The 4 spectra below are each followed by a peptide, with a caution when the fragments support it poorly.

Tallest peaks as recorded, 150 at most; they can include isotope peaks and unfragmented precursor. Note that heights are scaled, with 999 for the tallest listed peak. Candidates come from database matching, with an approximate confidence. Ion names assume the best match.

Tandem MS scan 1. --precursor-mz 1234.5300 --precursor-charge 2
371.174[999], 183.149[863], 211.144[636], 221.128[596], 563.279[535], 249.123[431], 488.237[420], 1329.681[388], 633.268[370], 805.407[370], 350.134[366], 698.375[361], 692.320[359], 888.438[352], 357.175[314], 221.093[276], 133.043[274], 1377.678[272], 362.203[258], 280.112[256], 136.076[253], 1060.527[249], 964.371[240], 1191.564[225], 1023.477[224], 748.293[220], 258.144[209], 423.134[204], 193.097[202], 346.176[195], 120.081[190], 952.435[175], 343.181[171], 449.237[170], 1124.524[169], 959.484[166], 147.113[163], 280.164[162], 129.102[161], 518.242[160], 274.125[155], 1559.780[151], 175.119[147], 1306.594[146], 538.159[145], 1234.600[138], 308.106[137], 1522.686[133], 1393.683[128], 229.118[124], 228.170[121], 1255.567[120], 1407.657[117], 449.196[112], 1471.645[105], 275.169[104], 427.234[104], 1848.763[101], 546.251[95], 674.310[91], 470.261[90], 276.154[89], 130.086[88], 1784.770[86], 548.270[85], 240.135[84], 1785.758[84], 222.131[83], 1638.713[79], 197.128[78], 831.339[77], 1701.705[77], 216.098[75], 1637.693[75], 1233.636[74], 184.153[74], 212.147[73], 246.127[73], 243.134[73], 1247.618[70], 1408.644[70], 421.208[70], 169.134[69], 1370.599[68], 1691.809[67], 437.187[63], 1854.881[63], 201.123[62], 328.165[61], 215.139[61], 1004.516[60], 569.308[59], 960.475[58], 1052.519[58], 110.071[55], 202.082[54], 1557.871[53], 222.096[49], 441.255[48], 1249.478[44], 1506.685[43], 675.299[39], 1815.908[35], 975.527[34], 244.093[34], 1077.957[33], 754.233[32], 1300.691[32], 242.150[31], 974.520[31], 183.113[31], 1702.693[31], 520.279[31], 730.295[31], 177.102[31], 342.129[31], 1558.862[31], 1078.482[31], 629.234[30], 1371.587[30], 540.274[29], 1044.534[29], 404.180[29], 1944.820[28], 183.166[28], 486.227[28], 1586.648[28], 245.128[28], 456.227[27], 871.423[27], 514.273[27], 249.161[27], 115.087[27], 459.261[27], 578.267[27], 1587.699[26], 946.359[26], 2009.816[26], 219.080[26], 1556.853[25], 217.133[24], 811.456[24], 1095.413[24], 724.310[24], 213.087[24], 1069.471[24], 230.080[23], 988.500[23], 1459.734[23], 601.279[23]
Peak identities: y1+ +K at 147.113, y2+ +Q at 275.169, y3+ +S at 362.203, y4+ +S at 449.237, y5+ +N at 563.279, y6+ +E at 692.320, y7+ +L at 805.407, y8+ +M[Oxidation] at 952.435, y9+ +A at 1023.477, y10+ +T at 1124.524, y11+ +M at 1255.567, y12+ +D at 1370.599, y13+ +T at 1471.645, y15+ +DD at 1701.705, y16+ +F at 1848.763, b2+ +TF at 249.123, b3+ +P at 346.176, b4+ +L at 459.261, y1-H2O+ at 129.102, y1-NH3+ at 130.086, y2-NH3+ at 258.144, y5-NH3+ at 546.251, y6-H2O+ at 674.310, y6-NH3+ at 675.299, y8-CH4SO+ at 888.438, y9-CH4SO+ at 959.484, y10-CH4SO+ at 1060.527, y11-CH4SO+ at 1191.564, y12-CH4SO+ at 1306.594, y15-CH4SO+ at 1637.693, y16-CH4SO+ at 1784.770, b3-H2O+ at 328.165, b5-H2O+ at 601.279, a2+ at 221.128, internal LEN at 357.175, internal PLC[Carbamidomethyl] at 371.174, internal C[Carbamidomethyl]FD at 423.134, internal FPLC[Carbamidomethyl] at 518.242, internal C[Carbamidomethyl]FDD at 538.159, internal PLC[Carbamidomethyl]FD at 633.268, internal PLC[Carbamidomethyl]FDD at 748.293, Imm-F at 120.081, Imm-C(cam) at 133.043, a2+ isotope at 222.131
Leading candidate: TFPLC[Carbamidomethyl]FDDTDMTAM[Oxidation]LENSSQK picked at isotope +1 (high)
Calculated monoisotopic mass: 2466.0389 Da; Order not fixed by the main ion series: T1-F2

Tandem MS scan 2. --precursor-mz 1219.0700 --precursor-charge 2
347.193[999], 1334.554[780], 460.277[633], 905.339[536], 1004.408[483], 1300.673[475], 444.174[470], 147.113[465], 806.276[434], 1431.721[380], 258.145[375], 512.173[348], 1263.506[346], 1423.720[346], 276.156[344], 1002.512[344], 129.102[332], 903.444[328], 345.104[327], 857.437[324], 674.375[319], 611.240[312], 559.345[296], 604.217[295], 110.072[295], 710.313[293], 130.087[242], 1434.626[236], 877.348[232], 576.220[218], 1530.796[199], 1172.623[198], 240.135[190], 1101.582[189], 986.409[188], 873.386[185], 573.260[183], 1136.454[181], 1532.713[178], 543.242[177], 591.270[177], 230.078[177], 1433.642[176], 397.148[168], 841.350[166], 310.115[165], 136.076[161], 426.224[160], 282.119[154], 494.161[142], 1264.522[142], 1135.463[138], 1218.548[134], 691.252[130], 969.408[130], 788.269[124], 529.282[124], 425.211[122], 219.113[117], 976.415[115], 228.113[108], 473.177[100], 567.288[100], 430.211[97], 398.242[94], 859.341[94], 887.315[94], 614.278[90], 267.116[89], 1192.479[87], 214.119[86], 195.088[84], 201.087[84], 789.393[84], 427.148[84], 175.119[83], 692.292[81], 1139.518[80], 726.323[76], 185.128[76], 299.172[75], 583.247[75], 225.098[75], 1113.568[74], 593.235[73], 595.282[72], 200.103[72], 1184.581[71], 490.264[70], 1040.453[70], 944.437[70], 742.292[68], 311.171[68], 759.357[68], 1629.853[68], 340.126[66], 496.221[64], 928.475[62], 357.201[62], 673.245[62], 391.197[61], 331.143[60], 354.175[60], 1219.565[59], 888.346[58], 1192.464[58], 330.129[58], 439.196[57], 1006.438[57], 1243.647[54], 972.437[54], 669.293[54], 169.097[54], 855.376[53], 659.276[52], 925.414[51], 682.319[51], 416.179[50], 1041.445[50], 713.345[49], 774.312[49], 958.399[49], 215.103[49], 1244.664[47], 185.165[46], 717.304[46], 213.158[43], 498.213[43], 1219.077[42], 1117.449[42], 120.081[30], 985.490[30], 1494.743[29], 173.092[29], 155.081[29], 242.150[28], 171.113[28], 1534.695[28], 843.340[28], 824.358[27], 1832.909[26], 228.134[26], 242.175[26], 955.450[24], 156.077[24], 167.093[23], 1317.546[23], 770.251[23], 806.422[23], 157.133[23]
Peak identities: y1+ +K at 147.113, y2+ +E at 276.156, y3+ +A at 347.193, y4+ +I at 460.277, y5+ +V at 559.345, y6+ +D at 674.375, y7+ +D at 789.393, y8+ +N at 903.444, y9+ +V at 1002.512, y10+ +V at 1101.582, y11+ +A at 1172.623, y12+ +A at 1243.647, y13+ +G at 1300.673, y14+ +M at 1431.721, y15+ +V at 1530.796, y16+ +V at 1629.853, b5+ at 604.217, b6+ +S at 691.252, b7+ +D at 806.276, b8+ +V at 905.339, b9+ +V at 1004.408, b10+ +M at 1135.463, b11+ +G at 1192.479, b12+ +A at 1263.506, b13+ +A at 1334.554, b14+ +V at 1433.642, b14++ at 717.304, b15+ +V at 1532.713, y1-H2O+ at 129.102, y1-NH3+ at 130.087, y2-H2O+ at 258.145, y9-NH3+ at 985.490, y16-H2O++ at 806.422, b6-H2O+ at 673.245, b7-H2O+ at 788.269, b9-H2O+ at 986.409, b10-H2O+ at 1117.449, b13-NH3+ at 1317.546, b13-NH3++ at 659.276, a2+ at 267.116, a8+ at 877.348, a9+ at 976.415, internal IA-CO at 157.133, internal GH-CO at 167.093, internal AV at 171.113, internal AE-CO at 173.092, internal IA at 185.128, internal VI-CO at 185.165, internal GH at 195.088, internal GAA at 200.103, internal AE at 201.087, internal VI at 213.158, internal VN at 214.119, internal DV at 215.103, internal HS at 225.098, internal ND at 230.078, internal AAV at 242.150, internal GHS at 282.119, internal GAAV at 299.172, internal N[Deamidated]GH at 310.115, internal DDV at 330.129, internal MGAA at 331.143, internal HSD at 340.126, internal NDD at 345.104, internal N[Deamidated]GHS at 397.148, internal HSDV at 439.196, internal VNDD at 444.174, Imm-H at 110.072, Imm-Y at 136.076
Leading candidate: YMN[Deamidated]GHSDVVMGAAVVNDDVIAEK picked at isotope +2 (fairly high)
Calculated monoisotopic mass: 2434.1145 Da; Taxon: Spodoptera frugiperda; Order not fixed by the main ion series: Y1-H5

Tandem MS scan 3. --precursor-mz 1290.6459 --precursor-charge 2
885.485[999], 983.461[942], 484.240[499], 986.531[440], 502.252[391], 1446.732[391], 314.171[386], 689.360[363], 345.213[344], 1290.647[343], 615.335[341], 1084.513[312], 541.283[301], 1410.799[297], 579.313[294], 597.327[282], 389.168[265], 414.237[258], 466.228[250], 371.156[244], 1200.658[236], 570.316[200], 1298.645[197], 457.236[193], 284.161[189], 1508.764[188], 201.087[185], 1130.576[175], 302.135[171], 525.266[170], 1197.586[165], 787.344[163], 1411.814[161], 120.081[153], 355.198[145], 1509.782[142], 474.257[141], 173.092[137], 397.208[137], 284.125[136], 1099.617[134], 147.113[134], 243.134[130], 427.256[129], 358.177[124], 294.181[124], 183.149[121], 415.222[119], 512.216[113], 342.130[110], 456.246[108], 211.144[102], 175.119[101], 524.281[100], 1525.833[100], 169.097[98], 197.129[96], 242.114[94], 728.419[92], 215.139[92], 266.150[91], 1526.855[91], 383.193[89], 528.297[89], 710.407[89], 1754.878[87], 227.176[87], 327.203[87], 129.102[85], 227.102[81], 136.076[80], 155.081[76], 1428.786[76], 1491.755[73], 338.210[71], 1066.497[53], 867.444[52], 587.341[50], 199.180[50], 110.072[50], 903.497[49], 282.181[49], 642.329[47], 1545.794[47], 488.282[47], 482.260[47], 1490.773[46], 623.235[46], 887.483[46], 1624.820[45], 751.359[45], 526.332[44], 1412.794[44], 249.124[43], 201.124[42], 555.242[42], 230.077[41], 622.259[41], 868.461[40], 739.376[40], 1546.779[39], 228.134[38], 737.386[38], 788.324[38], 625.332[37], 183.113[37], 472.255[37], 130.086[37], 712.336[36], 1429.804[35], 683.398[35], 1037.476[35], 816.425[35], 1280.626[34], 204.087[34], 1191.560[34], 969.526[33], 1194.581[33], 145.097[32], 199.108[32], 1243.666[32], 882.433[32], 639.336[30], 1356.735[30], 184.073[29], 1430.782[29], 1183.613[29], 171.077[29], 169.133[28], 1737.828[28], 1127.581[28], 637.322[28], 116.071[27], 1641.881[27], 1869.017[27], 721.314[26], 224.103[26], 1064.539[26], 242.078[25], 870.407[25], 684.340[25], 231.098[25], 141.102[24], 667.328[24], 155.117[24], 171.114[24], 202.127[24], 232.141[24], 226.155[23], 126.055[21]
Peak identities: y1+ +K at 147.113, y3+ +PT at 345.213, y4+ +S[Phospho] at 512.216, y6+ +FQ at 787.344, y8+ +PV at 983.461, y9+ +T at 1084.513, y10+ +L at 1197.586, y11+ +T at 1298.645, y13+ +PI at 1508.764, b2+ +LS at 201.124, b5+ +TAE at 502.252, b6+ +L at 615.335, b7+ +L at 728.419, y1-H2O+ at 129.102, y1-NH3+ at 130.086, y3-H2O+ at 327.203, y4-H3PO4+ at 414.237, y5-H2O+ at 622.259, y5-NH3+ at 623.235, y6-H3PO4+ at 689.360, y8-H3PO4+ at 885.485, y9-H3PO4+ at 986.531, y9-H2O+ at 1066.497, y10-H3PO4+ at 1099.617, y11-H3PO4+ at 1200.658, y11-H2O+ at 1280.626, y13-H3PO4+ at 1410.799, y13-H2O+ at 1490.773, y13-NH3+ at 1491.755, y14-H3PO4+ at 1525.833, y16-H3PO4+ at 1754.878, b2-H2O+ at 183.113, b3-H2O+ at 284.161, b4-H2O+ at 355.198, b5-H2O+ at 484.240, b6-H2O+ at 597.327, b7-H2O+ at 710.407, a5+ at 474.257, a6+ at 587.341, parent++ at 1290.647, internal TA-CO at 145.097, internal TA-H2O at 155.081, internal PV-CO at 169.133, internal TP-CO at 171.114, internal TA at 173.092, internal PI-CO at 183.149, internal PV at 197.129, internal TP at 199.108, internal LL-CO at 199.180, internal AE at 201.087, internal PI at 211.144, internal IT at 215.139, internal LL at 227.176, internal LN at 228.134, internal ND at 230.077, internal EL at 243.134, internal TAE-H2O at 284.125, internal TAE at 302.135, internal AEL at 314.171, internal STAE at 389.168, internal TAEL at 415.222, internal AELL at 427.256, internal LLND at 456.246, internal PVFQ at 472.255, Imm-F at 120.081
Leading candidate: LSTAELLNDDPITLTPVFQS[Phospho]PTK (high)
Calculated monoisotopic mass: 2579.2772 Da; Taxon: Spodoptera frugiperda; Order not fixed by the main ion series: L1-S2, T3-E5, N8-D10, P11-I12, P16-V17, F18-Q19, P21-T22

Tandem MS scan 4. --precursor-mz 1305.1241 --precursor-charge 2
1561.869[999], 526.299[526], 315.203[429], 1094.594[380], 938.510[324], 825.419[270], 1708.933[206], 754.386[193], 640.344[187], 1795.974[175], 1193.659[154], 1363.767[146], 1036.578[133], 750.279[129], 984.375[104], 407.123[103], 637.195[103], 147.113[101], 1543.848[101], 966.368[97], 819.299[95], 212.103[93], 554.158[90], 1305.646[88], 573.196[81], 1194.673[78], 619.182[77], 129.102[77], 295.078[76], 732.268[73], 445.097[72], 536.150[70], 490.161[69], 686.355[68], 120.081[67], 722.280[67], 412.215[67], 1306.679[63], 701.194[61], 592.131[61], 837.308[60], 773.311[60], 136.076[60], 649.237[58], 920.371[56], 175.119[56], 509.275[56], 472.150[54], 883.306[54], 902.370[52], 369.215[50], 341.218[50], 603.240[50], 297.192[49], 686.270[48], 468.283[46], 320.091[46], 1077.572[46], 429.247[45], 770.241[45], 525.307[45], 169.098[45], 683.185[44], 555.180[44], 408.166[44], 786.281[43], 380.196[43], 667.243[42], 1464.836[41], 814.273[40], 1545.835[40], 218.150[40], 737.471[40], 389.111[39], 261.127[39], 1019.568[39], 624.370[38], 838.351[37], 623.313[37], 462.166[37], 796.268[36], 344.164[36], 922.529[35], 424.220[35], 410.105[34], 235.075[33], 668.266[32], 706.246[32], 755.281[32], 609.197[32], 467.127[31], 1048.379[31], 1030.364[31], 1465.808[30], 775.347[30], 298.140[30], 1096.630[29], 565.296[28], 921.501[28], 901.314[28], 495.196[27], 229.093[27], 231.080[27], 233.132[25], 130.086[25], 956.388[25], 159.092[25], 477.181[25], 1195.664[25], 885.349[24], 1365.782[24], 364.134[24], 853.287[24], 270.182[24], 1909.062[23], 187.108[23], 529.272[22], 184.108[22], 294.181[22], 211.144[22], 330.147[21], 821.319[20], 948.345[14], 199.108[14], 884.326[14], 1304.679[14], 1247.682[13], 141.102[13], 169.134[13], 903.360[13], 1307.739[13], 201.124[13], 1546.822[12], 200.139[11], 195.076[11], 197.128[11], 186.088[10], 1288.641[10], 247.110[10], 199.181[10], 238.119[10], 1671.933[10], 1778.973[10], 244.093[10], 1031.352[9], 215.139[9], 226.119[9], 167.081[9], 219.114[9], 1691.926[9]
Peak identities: y1+ +K at 147.113, y2+ +A at 218.150, y3+ +P at 315.203, y4+ +N at 429.247, y5+ +P at 526.299, y6+ +N at 640.344, y7+ +N at 754.386, y8+ +A at 825.419, y9+ +L at 938.510, y11+ +GV at 1094.594, y12+ +V at 1193.659, y14+ +GI at 1363.767, y16+ +PT at 1561.869, y17+ +F at 1708.933, y18+ +S at 1795.974, y19+ +L at 1909.062, b2+ +M[Oxidation]S at 235.075, b4+ +GD at 407.123, b6+ +MM[Dioxidation] at 701.194, b7+ +L at 814.273, b8+ +S at 901.314, b9+ +F at 1048.379, y1-H2O+ at 129.102, y1-NH3+ at 130.086, y2-H2O+ at 200.139, y2-NH3+ at 201.124, y3-H2O+ at 297.192, y4-NH3+ at 412.215, y5-NH3+ at 509.275, y6-NH3+ at 623.313, y11-NH3+ at 1077.572, y16-H2O+ at 1543.848, y17-NH3+ at 1691.926, b4-H2O+ at 389.111, b6-CH4SO+ at 637.195, b6-H2O+ at 683.185, b7-CH4SO+ at 750.279, b7-H2O+ at 796.268, b8-CH4SO+ at 837.308, b8-H2O+ at 883.306, b9-CH4SO+ at 984.375, b9-H2O+ at 1030.364, a7+ at 786.281, internal PA-CO at 141.102, internal PA at 169.098, internal NP-CO at 184.108, internal AN at 186.088, internal PT at 199.108, internal NP at 212.103, internal NN at 229.093, internal GIV at 270.182, internal MM[Dioxidation] at 295.078, internal GVLA at 341.218, internal PTGI at 369.215, internal DMM[Dioxidation] at 410.105, internal GDMM[Dioxidation] at 467.127, internal PTGIV at 468.283, internal MM[Dioxidation]LS at 495.196, internal PTGIVG at 525.307, Imm-F at 120.081
Leading candidate: M[Oxidation]SGDMM[Dioxidation]LSFPTGIVGVLANNPNPAK (very low) or M[Oxidation]SGDM[Dioxidation]MLSFPTGIVGVLANNPNPAK (very low) or MSGDM[Dioxidation]M[Oxidation]LSFPTGIVGVLANNPNPAK (very low)

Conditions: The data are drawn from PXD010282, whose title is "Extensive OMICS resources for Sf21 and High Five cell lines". Species listed for the study: Spodoptera frugiperda and Trichoplusia ni. The proteins underwent trypsin digestion. Fragment m/z values are singly charged equivalents where a charge could be assigned, and as recorded otherwise.